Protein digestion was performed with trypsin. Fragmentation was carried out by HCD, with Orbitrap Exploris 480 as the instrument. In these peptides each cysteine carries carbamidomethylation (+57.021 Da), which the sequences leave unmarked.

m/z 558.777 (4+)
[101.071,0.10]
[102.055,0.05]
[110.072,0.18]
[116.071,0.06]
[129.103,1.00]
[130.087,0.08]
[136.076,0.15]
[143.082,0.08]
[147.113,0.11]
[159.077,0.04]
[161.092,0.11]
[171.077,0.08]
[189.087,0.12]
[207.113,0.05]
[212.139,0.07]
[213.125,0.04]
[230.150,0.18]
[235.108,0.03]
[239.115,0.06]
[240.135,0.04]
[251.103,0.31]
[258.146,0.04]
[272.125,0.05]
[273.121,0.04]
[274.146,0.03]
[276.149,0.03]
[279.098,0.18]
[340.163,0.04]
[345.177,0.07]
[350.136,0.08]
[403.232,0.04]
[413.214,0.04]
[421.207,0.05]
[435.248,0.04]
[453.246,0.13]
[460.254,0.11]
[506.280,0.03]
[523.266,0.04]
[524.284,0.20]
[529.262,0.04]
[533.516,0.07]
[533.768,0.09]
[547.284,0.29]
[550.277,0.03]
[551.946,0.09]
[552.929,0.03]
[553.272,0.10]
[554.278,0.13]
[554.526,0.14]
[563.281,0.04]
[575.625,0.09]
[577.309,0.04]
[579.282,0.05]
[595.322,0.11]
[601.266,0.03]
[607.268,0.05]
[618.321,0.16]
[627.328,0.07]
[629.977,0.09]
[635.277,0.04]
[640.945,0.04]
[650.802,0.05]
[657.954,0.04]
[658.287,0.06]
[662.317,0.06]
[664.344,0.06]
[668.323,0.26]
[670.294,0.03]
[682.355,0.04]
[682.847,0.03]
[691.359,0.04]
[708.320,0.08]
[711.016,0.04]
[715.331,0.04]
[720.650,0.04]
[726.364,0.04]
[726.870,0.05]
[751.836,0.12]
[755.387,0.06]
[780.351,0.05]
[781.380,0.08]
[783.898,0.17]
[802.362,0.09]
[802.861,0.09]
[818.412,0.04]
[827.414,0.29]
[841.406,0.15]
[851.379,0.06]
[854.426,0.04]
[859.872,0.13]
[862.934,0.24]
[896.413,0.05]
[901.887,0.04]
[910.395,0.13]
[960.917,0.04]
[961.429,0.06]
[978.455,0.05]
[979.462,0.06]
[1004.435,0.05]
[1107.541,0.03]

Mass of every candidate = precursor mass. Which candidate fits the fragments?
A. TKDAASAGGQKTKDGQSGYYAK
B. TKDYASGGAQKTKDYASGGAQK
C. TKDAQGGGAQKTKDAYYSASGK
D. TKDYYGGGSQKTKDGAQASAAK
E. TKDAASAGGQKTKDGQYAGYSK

Answer: B, TKDYASGGAQKTKDYASGGAQK.

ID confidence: 99%
Peak assignments:
mz,ion
129.10,y1-H2O
251.10,int. DY-CO
547.28,y6
827.41,y17 2+
668.32,y20 3+
862.93,y18 2+
279.10,int. DY
230.15,b2
783.90,y16 2+
618.32,y7
136.08,imm(Y)
554.53,precursor-NH3 4+
554.28,b11 2+
460.25,y5
147.11,y1
101.07,imm(Q)
575.63,y18 3+
551.95,y17 3+
533.77,y21 4+ isotope
629.98,y19 3+
130.09,y1-NH3
350.14,int. DYA
781.38,y8
345.18,b3
533.52,y21 4+
212.14,b2-H2O
627.33,y12 2+
755.39,y15 2+
896.41,y9
780.35,b8
207.11,int. YA-CO
579.28,b5
726.87,y14 2+
159.08,int. AS
213.13,b2-NH3
682.36,y13-H2O 2+
818.41,y17-H2O 2+
258.15,y2-NH3
711.02,y21 3+
563.28,y11 2+
691.36,y13 2+
273.12,int. ASGG
726.36,b14 2+
403.23,y4
854.43,y18-NH3 2+
1107.54,b11
682.85,y13-NH3 2+
235.11,int. YA
274.15,y6 2+
Probable second peptide in the scan: HTTIAASTSTTDTSDANHHPTTEHEK/5 at m/z 558.86, with b2 239.12, b3 340.16, y3 413.21, b4 453.25, b5 524.28, b6 595.32, y7 841.41